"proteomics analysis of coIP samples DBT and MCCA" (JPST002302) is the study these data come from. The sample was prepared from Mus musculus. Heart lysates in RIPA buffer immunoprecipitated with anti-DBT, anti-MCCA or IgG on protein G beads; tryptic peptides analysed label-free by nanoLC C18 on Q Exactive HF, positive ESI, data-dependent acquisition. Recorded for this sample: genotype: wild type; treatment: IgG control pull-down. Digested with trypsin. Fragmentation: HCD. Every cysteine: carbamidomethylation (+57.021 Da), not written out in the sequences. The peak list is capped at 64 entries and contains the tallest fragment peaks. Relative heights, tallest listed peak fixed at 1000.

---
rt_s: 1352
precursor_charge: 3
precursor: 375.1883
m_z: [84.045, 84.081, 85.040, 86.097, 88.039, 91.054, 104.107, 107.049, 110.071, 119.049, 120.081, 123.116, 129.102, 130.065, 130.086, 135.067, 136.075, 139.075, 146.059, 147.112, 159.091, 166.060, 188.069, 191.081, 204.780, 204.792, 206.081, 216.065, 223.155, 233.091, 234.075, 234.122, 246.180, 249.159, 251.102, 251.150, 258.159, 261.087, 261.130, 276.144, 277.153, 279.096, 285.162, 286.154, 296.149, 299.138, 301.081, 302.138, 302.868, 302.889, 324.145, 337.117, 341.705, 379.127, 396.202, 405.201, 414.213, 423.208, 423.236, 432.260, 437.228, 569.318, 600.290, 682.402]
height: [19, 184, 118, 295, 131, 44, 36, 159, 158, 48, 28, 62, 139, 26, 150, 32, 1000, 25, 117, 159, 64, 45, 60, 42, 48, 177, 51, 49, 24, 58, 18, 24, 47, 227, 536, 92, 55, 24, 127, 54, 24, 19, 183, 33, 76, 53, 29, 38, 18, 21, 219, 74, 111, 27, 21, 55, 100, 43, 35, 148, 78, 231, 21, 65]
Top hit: DYYLHWVK, probability 98%
Mods: none | Elemental formula: C56H74N12O13 | Monoisotopic mass: 1122.5498 Da | Backbone bonds with an ion: 6 of 7 | Measured neutral mass: 1122.543 Da | Residues the ladder does not order: D1-Y2
Marked peaks:
  84.081 K-NH3 immonium
  86.097 L/I immonium
  88.039 a1
  110.071 H immonium
  129.102 y1-H2O
  130.086 y1-NH3
  136.075 Y immonium
  147.112 y1
  159.091 W immonium
  223.155 internal-LH-CO
  246.180 y2
  249.159 internal-YL-CO
  251.102 a2
  251.150 internal-LH
  258.159 internal-WV-CO
  261.087 b2-H2O
  277.153 internal-YL
  279.096 b2
  285.162 y4++
  286.154 internal-WV
  296.149 internal-HW-CO
  324.145 internal-HW
  341.705 y5++
  414.213 internal-YLH
  423.236 y6++
  432.260 y3
  437.228 internal-LHW
  569.318 y4
  600.290 internal-YLHW
  682.402 y5